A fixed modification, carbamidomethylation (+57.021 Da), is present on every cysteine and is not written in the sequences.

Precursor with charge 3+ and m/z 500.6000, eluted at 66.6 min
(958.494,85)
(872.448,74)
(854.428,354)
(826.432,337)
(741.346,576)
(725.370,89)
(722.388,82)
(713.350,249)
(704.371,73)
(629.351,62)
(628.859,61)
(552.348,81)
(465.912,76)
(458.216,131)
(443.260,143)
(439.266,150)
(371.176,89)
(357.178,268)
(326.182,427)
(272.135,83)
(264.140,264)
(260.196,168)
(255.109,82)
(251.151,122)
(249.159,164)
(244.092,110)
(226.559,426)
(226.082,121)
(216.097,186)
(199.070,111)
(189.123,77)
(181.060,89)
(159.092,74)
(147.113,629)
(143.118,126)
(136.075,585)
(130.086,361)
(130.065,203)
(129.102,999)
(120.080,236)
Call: NEGLKYNELIHGL
Conf.: 0.99
PTMs: none
Chemical formula: C67H106N18O21
Monoisotopic mass: 1498.7780 Da
Mass error: +0.1 ppm
Matched intensity: 24%
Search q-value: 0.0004
Protein match: Large ribosomal subunit protein bL20 (rplT, H9UA49)
Position in protein: 70-82
Taxon: Fervidobacterium pennivorans
Precursor neutral mass: 1498.778 Da
Stretches of unproven order: N1-E2, G3-K5, Y6-E8, G12-L13
Peak identities:
ion	m/z
y2	189.12
y3	326.18
y4	439.27
y5	552.35
y8	958.49
b2	244.09
b2-H2O	226.08
a2	216.10
internal NEL	357.18
imm(Y)	136.08

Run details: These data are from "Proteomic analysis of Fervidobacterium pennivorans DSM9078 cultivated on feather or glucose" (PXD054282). The biological material was derived from Fervidobacterium pennivorans DSM 9078. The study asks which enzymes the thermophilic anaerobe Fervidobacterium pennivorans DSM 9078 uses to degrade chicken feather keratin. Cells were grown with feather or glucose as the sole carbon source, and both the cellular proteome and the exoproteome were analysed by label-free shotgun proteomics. Recorded for this sample: strain: DSM 9078; genome: CP003260. The protein sample was treated with trypsin for digestion. MS instrument: Orbitrap Exploris 480.